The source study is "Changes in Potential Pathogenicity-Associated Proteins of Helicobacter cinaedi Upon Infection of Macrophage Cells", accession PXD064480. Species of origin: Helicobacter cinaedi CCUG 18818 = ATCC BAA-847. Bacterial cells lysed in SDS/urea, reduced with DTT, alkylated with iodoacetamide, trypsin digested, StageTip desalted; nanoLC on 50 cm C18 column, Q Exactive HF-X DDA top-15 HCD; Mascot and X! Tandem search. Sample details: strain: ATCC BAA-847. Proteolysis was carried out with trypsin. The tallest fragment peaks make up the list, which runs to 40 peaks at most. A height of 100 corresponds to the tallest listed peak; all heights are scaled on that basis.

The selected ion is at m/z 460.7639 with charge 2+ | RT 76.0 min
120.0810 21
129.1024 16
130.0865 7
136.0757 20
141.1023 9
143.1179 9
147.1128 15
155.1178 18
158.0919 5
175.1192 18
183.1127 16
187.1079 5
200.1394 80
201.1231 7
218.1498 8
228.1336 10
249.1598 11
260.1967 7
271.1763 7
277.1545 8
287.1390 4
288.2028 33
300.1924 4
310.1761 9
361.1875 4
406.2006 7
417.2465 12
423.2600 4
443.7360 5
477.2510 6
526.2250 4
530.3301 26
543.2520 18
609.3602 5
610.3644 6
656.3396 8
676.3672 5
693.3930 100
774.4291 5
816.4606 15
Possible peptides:
1) NIYLEIR (secure, 99%)
Molecular formula: C42H69N11O12 | Theoretical neutral mass: 919.5127 Da | Precursor mass error: +0.6 ppm | Intensity explained: 59% | Backbone bonds with an ion: 5 of 6 | Protein's organism: Helicobacter cinaedi | Order not shown by the fragments: N1-I2
What each peak is:
693.3930: y5
200.1394: a2
288.2028: y2
530.3301: y4
136.0757: imm Y
175.1192: y1
417.2465: y3
249.1598: int. IY-CO
228.1336: b2
277.1545: int. IY
406.2006: int. YLE
271.1763: y2-NH3
676.3672: y5-NH3
158.0919: y1-NH3
Further peaks fit a co-eluting peptide: QREEIISVLYK (3+, m/z 459.93): y1 147.1128, y2 310.1761, y3 423.2600, b4 543.2520, y5 609.3602, b5 656.3396